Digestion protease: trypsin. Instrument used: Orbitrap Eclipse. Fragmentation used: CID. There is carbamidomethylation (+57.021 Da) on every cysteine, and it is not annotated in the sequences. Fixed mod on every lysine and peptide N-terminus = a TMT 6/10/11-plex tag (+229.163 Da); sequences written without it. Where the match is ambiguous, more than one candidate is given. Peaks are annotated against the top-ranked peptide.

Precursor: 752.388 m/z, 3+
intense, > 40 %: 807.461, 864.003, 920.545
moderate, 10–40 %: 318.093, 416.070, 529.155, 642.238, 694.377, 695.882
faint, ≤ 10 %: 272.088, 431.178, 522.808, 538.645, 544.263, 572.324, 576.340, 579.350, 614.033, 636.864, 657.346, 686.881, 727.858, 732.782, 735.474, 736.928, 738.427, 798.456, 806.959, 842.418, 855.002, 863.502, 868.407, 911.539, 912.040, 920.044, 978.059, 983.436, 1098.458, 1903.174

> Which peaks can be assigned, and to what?
y3 +DS[Phospho]D 416.07
y4 +I 529.16
y5 +L 642.24
y7 +LL 868.41
y8 +D 983.44
y9 +D 1098.46
y12 2+ +DKL 842.42
b3 +ENV 572.32
b5 2+ +DK 522.81
b6 2+ +L 579.35
b7 2+ +D 636.86
b8 2+ +D 694.38
b10 2+ +LL 807.46
b11 2+ +L 864.00
b12 2+ +I 920.55
b13 2+ +D 978.06
y3-H3PO4 318.09
y4-H3PO4 431.18
y5-H3PO4 544.26
y6-H3PO4 657.35
b10-H2O 2+ 798.46
b11-H2O 2+ 855.00
b12-H2O 2+ 911.54
b12-NH3 2+ 912.04

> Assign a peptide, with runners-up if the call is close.
#1 ENVDKLDDLLLIDS[Phospho]D [0.99]

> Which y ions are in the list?
y3, y4, y5, y7, y8, y9 and y12.